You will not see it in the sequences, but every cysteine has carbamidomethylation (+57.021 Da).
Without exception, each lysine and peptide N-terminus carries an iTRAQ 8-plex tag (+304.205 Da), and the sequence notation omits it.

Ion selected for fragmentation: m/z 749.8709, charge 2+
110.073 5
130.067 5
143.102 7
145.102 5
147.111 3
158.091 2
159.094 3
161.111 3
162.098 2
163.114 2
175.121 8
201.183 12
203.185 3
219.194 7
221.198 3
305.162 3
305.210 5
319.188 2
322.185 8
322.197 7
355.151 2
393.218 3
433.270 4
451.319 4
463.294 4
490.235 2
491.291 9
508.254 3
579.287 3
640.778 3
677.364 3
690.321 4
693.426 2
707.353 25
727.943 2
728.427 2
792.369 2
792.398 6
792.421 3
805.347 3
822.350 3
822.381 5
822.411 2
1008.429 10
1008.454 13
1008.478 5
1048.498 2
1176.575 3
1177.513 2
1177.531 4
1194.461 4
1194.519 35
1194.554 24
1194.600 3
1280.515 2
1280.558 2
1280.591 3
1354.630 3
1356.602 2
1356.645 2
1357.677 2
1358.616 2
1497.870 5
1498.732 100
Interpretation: WWDQQEFR
Chance of being right: 0.99
Modified residues: only the fixed ones | Elemental formula: C63[13C]7H95N18[15N]O18 | Share of listed intensity explained: 48% | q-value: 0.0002 | Precursor neutral mass: 1497.727 Da
Assignments: y1-NH3 = 158.09; Imm-W = 159.09; y1 = 175.12; y2-NH3 = 305.16; intact tag = 305.21; y2 = 322.19; a1 = 463.29; b1 = 491.29; y4 = 579.29; b2 = 677.36; y5-NH3 = 690.32; y5 = 707.35; b3 = 792.40; y6-NH3 = 805.35; y6 = 822.38; y7 = 1008.45; b5 = 1048.50; precursor = 1498.73

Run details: Origin (species): Arachis hypogaea. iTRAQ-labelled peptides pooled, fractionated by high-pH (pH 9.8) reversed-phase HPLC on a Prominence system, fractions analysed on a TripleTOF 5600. Sample details: run type: fraction series; material: shell; extract: high-pH reversed-phase peptide fraction; itraq channels: mixed treatment conditions. Protease used: trypsin. Instrument of acquisition: TripleTOF 5600.